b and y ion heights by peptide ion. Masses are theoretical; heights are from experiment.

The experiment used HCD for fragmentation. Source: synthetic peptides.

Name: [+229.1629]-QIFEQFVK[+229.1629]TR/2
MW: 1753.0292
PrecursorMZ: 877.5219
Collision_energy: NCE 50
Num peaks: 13
175.119 23 y1
276.167 5 y2
358.229 100 b1
471.313 25 b2
618.381 12 b3
633.424 3 y3
732.493 3 y4
747.424 13 b4
875.482 8 b5
879.561 2 y5
1007.620 2 y6
1022.551 2 b6
1283.731 1 y8

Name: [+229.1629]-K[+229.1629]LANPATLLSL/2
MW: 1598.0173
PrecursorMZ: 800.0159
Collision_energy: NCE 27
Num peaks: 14
219.134 3 y2
332.218 2 y3
445.302 1 y4
527.345 9 b6 2+
577.869 36 b7 2+
587.428 1 b1
634.411 99 b8 2+
690.953 100 b9 2+
714.440 3 y7
734.469 45 b10 2+
771.549 1 b3
885.592 4 b4
1053.682 1 b6
1154.730 1 b7

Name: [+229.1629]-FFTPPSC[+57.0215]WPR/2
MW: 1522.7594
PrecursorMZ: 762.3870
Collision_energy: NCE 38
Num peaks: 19
175.119 14 y1
272.172 31 y2
377.239 90 b1
401.687 3 y6 2+
450.213 7 y7 2+
458.251 9 y3
524.307 69 b2
618.282 6 y4
625.355 100 b3
705.314 5 y5
802.366 18 y6
819.460 6 b5
899.419 100 y7
906.492 9 b6
1000.467 24 y8
1066.523 16 b7
1147.535 38 y9
1252.602 4 b8
1349.655 5 b9

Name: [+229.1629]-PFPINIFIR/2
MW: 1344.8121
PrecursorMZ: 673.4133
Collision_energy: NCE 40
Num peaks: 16
175.119 100 y1
288.203 11 y2
327.223 3 b1
435.271 9 y3
436.771 3 y7 2+
474.291 80 b2
548.355 6 y4
571.344 4 b3
662.398 9 y5
684.428 23 b4
775.482 6 y6
798.471 85 b5
872.535 69 y7
911.555 38 b6
1019.604 16 y8
1058.624 27 b7

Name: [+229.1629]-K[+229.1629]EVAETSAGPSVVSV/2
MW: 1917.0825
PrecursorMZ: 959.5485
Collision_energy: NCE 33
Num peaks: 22
205.118 10 y2
304.187 3 y3
587.340 6 y6
587.428 5 b1
602.353 33 b7 2+
637.871 53 b8 2+
644.361 5 y7
666.382 100 b9 2+
714.909 13 b10 2+
715.398 6 y8
716.471 6 b2
758.425 95 b11 2+
807.959 32 b12 2+
815.539 6 b3
857.493 26 b13 2+
886.576 5 b4
901.009 6 b14 2+
1015.619 9 b5
1116.667 6 b6
1203.698 8 b7
1274.736 11 b8
1331.757 12 b9

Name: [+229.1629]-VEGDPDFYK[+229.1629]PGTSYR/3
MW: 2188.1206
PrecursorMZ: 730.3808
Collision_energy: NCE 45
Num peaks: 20
175.119 52 y1
329.239 35 b1
338.182 9 y2
425.214 8 y3
458.281 27 b2
515.303 15 b3
519.301 3 y7 2+
526.262 3 y4
583.283 4 y5
630.330 100 b4
674.367 7 y9 2+
680.336 48 y6
727.382 3 b5
755.403 2 b9 2+
780.406 6 y11 2+
842.409 33 b6
989.478 6 b7
1037.594 4 y7
1152.541 2 b8
1347.726 3 y9

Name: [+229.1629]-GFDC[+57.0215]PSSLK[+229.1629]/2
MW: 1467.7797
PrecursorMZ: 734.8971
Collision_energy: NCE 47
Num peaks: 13
287.192 47 b1
376.276 45 y1
434.260 22 b2
489.360 14 y2
549.287 100 b3
576.392 10 y3
663.424 4 y4
709.318 14 b4
760.477 12 y5
806.370 3 b5
893.402 4 b6
920.507 4 y6
980.435 2 b7

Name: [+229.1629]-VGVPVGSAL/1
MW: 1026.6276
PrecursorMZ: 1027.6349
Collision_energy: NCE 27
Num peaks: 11
329.239 11 b1
386.260 10 b2
485.328 100 b3
543.314 36 y6
582.381 2 b4
642.382 2 y7
681.450 17 b5
699.404 2 y8
738.471 6 b6
825.503 9 b7
896.540 11 b8

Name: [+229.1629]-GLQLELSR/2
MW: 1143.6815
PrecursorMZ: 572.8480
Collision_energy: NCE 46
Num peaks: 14
175.119 64 y1
262.151 14 y2
287.192 29 b1
373.214 2 y6 2+
375.235 25 y3
400.276 42 b2
504.278 5 y4
528.334 100 b3
617.362 6 y5
641.418 34 b4
745.420 4 y6
770.461 33 b5
858.504 3 y7
883.545 2 b6

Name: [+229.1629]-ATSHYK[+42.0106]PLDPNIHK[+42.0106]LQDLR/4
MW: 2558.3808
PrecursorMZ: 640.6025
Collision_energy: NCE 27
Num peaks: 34
175.119 4 y1
288.203 80 y2
313.677 12 b4 2+
395.208 9 b5 2+
403.230 2 y3
476.272 9 y7 2+
480.261 80 b6 2+
489.287 3 b3
531.289 4 y4
532.814 3 y8 2+
534.298 4 y13 3+
582.644 5 b13 3+
585.329 4 b8 2+
589.836 2 y9 2+
591.000 3 y14 3+
626.346 22 b4
638.362 100 y10 2+
642.843 96 b9 2+
644.373 13 y5
645.355 9 y15 3+
677.040 5 b15 3+
695.875 3 y11 2+
719.727 2 b16 3+
720.052 2 y17 3+
748.391 8 b11 2+
752.418 3 y12 2+
758.069 40 b17 3+
789.409 6 b5
800.944 36 y13 2+
804.933 5 b12 2+
814.478 8 y6
885.997 5 y14 2+
951.537 6 y7
959.515 6 b6

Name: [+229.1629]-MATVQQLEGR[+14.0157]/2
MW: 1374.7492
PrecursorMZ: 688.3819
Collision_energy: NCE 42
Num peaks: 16
189.135 86 y1
246.156 100 y2
361.211 70 b1
375.199 11 y3
432.248 59 b2
488.283 14 y4
533.295 97 b3
616.341 9 y5
632.364 76 b4
744.400 11 y6
760.422 61 b5
843.468 17 y7
888.481 29 b6
944.516 16 y8
1001.565 7 b7
1015.553 30 y9

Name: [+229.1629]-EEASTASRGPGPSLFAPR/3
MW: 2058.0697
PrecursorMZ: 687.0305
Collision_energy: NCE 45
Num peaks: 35
172.108 4 y3 2+
175.119 100 y1
272.172 57 y2
343.209 25 y3
359.213 52 b1
394.227 5 y7 2+
488.255 75 b2
490.277 30 y4
559.292 53 b3
559.786 3 b9 2+
577.825 2 y11 2+
603.361 17 y5
608.312 2 b10 2+
636.823 23 b11 2+
646.325 51 b4
656.860 2 y13 2+
685.349 9 b12 2+
690.393 23 y6
707.383 6 y14 2+
728.865 32 b13 2+
747.372 41 b5
750.900 3 y15 2+
785.407 14 b14 2+
786.418 9 y16 2+
787.446 32 y7
818.409 26 b6
844.468 33 y8
850.939 5 y17 2+
858.941 2 b15 2+
905.441 19 b7
941.520 34 y9
942.986 3 b17 2+
998.542 49 y10
1118.564 2 b9
1272.638 7 b11

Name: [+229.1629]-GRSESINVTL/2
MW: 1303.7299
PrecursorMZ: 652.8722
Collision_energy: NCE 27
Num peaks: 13
132.102 1 y1
233.150 23 y2
332.218 2 y3
373.703 2 b5 2+
430.245 3 b6 2+
446.261 1 y4
487.267 26 b7 2+
536.801 78 b8 2+
587.325 100 b9 2+
659.367 3 b4
859.484 2 b6
973.526 5 b7
1072.595 8 b8